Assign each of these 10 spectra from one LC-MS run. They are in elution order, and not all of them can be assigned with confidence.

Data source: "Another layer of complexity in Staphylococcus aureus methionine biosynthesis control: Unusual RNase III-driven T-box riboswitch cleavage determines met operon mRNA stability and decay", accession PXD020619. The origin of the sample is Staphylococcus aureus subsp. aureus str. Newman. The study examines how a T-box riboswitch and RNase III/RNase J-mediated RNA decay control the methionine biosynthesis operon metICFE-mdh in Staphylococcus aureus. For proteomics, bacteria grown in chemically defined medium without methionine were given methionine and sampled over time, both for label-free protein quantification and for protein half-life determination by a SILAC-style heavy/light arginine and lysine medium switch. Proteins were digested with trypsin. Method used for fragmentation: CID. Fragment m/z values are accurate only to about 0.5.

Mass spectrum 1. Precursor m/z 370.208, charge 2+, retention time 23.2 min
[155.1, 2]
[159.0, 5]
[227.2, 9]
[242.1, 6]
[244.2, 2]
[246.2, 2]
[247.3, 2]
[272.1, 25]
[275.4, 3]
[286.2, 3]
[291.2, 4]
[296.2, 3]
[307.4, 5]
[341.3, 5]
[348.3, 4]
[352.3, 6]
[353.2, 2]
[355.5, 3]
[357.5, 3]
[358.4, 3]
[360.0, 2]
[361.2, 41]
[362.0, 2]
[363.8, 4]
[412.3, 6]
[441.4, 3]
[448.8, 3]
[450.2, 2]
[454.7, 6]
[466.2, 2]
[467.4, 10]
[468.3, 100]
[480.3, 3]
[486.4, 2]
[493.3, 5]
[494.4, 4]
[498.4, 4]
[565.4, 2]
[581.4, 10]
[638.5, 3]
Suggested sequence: TGIPESK(+8.01)
Reliability: 99%
Next best: none found
Modified residues: a heavy SILAC label on K7
Share of listed intensity explained: 66%
Order not shown by the fragments: P4-E5
Peak identities:
155.1  y1
159.0  b2
242.1  y2
244.2  a3
272.1  b3
361.2  prec-H2O(2+)
450.2  y4-H2O
468.3  y4
480.3  b5-H2O
498.4  b5
581.4  y5
638.5  y6

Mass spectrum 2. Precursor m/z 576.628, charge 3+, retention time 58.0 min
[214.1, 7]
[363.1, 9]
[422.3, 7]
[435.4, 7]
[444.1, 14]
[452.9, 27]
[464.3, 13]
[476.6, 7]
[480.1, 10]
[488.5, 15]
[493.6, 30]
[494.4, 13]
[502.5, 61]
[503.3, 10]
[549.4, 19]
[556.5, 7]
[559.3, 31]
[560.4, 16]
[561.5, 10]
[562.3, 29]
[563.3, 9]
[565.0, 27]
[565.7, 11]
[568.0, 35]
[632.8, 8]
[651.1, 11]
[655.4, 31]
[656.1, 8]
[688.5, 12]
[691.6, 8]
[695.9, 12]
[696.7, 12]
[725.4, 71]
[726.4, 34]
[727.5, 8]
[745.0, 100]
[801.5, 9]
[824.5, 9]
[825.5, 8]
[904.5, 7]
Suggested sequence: (+57.02)-VGHLPGATNVYDVNSK
Reliability: 35%
Next best: none found
Peak identities:
214.1  b2
444.1  b9-H2O(2+)
452.9  b9(2+)
464.3  b4
502.5  b10(2+)
562.3  y5
563.3  y5 iso1
725.4  y6
726.4  y6 iso1
824.5  y7
904.5  b9

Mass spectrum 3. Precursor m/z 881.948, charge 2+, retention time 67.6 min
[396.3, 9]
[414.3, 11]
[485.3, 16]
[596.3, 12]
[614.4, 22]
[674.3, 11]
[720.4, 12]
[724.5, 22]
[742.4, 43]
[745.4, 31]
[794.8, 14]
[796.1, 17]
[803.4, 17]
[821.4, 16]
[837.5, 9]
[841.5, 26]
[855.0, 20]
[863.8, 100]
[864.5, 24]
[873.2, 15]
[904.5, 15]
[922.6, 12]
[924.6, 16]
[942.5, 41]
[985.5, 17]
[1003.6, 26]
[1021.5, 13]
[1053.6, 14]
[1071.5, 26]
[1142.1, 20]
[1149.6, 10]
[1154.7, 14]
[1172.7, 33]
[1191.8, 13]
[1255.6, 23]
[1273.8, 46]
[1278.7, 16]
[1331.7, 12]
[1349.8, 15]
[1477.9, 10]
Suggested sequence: AYAALTTETVQEAQTR(+10.01)
Reliability: 99%
Next best: none found
Modified residues: a heavy SILAC label on R16
Share of listed intensity explained: 65%
Order not shown by the fragments: A1-L5, T15-R16
Peak identities:
396.3  y3-H2O
414.3  y3
485.3  y4
596.3  y5-H2O
614.4  y5
720.4  y13-H2O(2+)
724.5  y6-H2O
742.4  y6
803.4  b8-H2O
821.4  b8
837.5  y15-H2O(2+)
841.5  y7
873.2  prec-H2O(2+)
904.5  b9-H2O
922.6  b9
924.6  y8-H2O
942.5  y8
1003.6  b10-H2O
1021.5  b10
1053.6  y9-H2O
1071.5  y9
1149.6  b11
1154.7  y10-H2O
1172.7  y10
1273.8  y11
1278.7  b12
1331.7  b13-H2O
1349.8  b13
1477.9  b14

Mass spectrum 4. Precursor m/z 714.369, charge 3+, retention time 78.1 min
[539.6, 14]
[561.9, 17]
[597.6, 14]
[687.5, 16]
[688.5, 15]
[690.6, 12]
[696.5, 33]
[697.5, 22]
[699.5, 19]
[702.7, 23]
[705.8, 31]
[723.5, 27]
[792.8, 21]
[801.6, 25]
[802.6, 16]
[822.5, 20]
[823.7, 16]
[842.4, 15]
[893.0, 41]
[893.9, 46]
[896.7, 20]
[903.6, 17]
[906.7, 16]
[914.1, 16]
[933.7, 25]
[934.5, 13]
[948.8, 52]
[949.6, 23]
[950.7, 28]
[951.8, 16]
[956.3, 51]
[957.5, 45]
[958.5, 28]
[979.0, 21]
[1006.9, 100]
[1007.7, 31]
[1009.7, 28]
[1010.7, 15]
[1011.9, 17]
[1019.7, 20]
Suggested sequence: (+57.02)-GIEPNKAEIIAFNGNFHGR
Reliability: 65%
Next best: none found
Peak identities:
597.6  b11(2+)
687.5  y6
696.5  b6
723.5  y13(2+)
801.6  y7
802.6  y7 iso1
893.0  y16(2+)
896.7  b8
948.8  y8 or y17-H2O(2+)
1009.7  b9
1010.7  b9 iso1
1019.7  y9

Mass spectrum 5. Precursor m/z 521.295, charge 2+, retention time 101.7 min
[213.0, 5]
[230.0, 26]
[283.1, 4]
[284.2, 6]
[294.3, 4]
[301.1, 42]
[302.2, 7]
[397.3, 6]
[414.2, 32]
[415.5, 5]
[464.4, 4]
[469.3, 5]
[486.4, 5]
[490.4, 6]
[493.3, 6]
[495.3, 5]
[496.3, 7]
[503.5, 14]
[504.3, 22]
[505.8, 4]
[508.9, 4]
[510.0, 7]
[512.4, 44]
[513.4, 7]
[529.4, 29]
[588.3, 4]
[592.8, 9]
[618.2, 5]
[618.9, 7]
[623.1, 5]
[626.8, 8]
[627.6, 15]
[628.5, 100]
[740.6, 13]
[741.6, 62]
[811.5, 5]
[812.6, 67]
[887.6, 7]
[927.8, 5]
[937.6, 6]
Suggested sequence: NDALVNLFK(+8.01)
Reliability: 99%
Next best: none found
Modified residues: a heavy SILAC label on K9
Share of listed intensity explained: 76%
Order not shown by the fragments: none
Peak identities:
213.0  b2-NH3
230.0  b2
283.1  b3-H2O
284.2  b3-NH3
301.1  b3
414.2  b4
464.4  y8(2+)
495.3  b5-H2O
496.3  b5-NH3
512.4  prec-H2O(2+)
529.4  y4
627.6  b6
628.5  y5
740.6  b7
741.6  y6
812.6  y7
887.6  b8
927.8  y8

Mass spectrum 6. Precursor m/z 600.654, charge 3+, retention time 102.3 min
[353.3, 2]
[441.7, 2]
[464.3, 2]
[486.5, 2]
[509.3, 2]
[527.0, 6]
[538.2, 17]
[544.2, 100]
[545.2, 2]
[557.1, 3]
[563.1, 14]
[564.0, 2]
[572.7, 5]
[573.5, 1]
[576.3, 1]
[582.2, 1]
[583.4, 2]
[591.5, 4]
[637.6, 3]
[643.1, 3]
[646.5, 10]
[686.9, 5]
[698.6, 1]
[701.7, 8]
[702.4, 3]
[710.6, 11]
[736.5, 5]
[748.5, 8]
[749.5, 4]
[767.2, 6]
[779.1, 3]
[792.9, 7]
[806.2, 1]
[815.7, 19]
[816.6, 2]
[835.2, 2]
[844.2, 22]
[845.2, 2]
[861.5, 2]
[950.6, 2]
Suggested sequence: LGPLQFGHSN(+0.98)GQVFLGK
Reliability: 98%
Next best: none found
Modified residues: deamidation on N10
Share of listed intensity explained: 77%
Order not shown by the fragments: G7-N10, G11-K17
Peak identities:
527.0  b10(2+)
538.2  y15-H2O(3+)
544.2  y10(2+) or y15(3+)
563.1  y16(3+) or y5
572.7  y11(2+)
646.5  y12(2+)
701.7  y13-H2O(2+) or y13-NH3(2+)
710.6  y13(2+)
748.5  y7
749.5  y7 iso1
767.2  y14(2+)
815.7  y15(2+)
844.2  y16(2+)

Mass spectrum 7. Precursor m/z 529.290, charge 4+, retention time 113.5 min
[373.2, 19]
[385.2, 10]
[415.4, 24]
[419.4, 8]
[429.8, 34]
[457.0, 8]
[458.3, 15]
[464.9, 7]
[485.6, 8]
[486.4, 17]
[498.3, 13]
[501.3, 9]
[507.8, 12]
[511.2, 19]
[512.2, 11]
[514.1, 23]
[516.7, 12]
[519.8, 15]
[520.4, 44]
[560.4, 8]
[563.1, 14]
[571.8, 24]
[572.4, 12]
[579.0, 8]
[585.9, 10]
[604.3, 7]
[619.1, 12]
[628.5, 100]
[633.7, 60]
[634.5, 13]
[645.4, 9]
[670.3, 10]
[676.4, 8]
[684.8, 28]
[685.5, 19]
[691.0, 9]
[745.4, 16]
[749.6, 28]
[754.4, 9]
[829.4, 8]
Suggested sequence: FRPSQEIIQVWHAVGAFK with an M+1 precursor
Reliability: 90%
Next best: none found
Modified residues: none
Share of listed intensity explained: 37%
Order not shown by the fragments: F1-R2, P3-Q5, V10-K18
Peak identities:
373.2  a3 or b6(2+)
419.4  y11(3+)
429.8  b7(2+)
486.4  b8(2+)
507.8  y9(2+)
571.8  y10(2+) or y15(3+)
604.3  y16(3+)
628.5  y11(2+)
745.4  b6
749.6  y13(2+)

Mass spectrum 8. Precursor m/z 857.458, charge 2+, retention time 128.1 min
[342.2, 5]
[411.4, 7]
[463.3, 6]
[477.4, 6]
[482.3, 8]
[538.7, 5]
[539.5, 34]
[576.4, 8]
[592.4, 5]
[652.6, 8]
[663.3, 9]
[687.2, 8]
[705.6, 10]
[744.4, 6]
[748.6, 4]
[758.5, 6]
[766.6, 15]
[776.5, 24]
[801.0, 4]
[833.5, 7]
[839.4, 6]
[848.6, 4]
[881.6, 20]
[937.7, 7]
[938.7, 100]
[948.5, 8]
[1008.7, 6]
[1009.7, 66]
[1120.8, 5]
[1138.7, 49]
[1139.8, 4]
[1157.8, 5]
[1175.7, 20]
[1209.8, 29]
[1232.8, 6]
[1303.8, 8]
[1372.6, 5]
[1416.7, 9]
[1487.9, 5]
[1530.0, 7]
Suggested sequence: LLDYAEAGDNIGALLR(+10.01)
Reliability: 99%
Next best: none found
Modified residues: a heavy SILAC label on R16
Share of listed intensity explained: 90%
Order not shown by the fragments: none
Peak identities:
411.4  y3
477.4  a4
482.3  y4
539.5  y5
576.4  b5
652.6  y6
687.2  y13(2+)
705.6  b6
744.4  y14(2+)
758.5  b7-H2O
766.6  y7
776.5  b7
801.0  y15(2+)
833.5  b8
848.6  prec-H2O(2+)
881.6  y8
938.7  y9
948.5  b9
1009.7  y10
1120.8  y11-H2O
1138.7  y11
1139.8  y11 iso1
1157.8  b11-H2O
1175.7  b11
1209.8  y12
1232.8  b12
1303.8  b13
1416.7  b14
1487.9  y14
1530.0  b15

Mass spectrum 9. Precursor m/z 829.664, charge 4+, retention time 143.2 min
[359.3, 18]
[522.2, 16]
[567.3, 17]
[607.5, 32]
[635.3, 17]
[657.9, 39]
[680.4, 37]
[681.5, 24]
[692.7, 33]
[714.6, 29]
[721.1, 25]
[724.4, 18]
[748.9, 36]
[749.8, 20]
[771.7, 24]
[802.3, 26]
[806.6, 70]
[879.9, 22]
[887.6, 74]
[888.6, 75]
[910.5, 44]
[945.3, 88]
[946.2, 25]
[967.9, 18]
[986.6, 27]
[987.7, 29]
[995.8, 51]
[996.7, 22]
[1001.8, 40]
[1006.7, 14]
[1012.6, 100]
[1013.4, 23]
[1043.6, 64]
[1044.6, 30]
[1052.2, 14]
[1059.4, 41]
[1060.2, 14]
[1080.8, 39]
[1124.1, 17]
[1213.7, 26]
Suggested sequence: (+57.02)-SHGDLIKDFEDINYDLGIGLGVYDIHSPR
Reliability: 70%
Next best: none found
Peak identities:
359.3  y3
567.3  b5
607.5  y11(2+) or b15(3+)
657.9  b11(2+)
680.4  b6
692.7  y13(2+)
714.6  b12(2+)
721.1  b19(3+)
724.4  y6
748.9  y14(2+)
771.7  b13(2+) or b21-H2O(3+)
806.6  y15(2+)
887.6  y7
910.5  b15(2+)
945.3  y17(2+)
986.6  y8 or b17-H2O(2+)
995.8  b17(2+)
1001.8  y18(2+)
1012.6  y27(3+)
1043.6  y9
1044.6  y9 iso1
1052.2  b18(2+)
1059.4  y19(2+)
1080.8  b19(2+)
1213.7  y11

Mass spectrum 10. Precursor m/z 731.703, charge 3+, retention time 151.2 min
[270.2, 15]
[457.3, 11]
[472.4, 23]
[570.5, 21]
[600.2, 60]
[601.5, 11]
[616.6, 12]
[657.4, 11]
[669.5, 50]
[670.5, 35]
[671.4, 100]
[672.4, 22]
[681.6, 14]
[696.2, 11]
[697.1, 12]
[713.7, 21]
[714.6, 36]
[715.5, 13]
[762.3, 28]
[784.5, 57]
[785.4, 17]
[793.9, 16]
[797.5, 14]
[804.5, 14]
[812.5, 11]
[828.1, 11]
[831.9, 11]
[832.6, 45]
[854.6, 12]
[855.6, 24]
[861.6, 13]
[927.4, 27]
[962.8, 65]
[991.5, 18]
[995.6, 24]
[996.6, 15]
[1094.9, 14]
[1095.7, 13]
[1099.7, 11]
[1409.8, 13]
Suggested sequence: IVDEIVYYVDEAIAQMADK(+8.01)
Reliability: 99%
Next best: none found
Modified residues: a heavy SILAC label on K19
Share of listed intensity explained: 72%
Order not shown by the fragments: I1-E4, D10-E11, D18-K19
Peak identities:
270.2  y2
457.3  b4
472.4  y4
570.5  b5
600.2  y11(2+)
669.5  b6
671.4  y6
672.4  y6 iso1
681.6  y12(2+)
762.3  b13(2+)
784.5  y7
785.4  y7 iso1
797.5  b14(2+)
812.5  y14(2+)
832.6  b7
855.6  y8
861.6  b15(2+)
927.4  b16(2+)
962.8  b17(2+)
995.6  b8
996.6  b8 iso1
1099.7  y10
1409.8  b12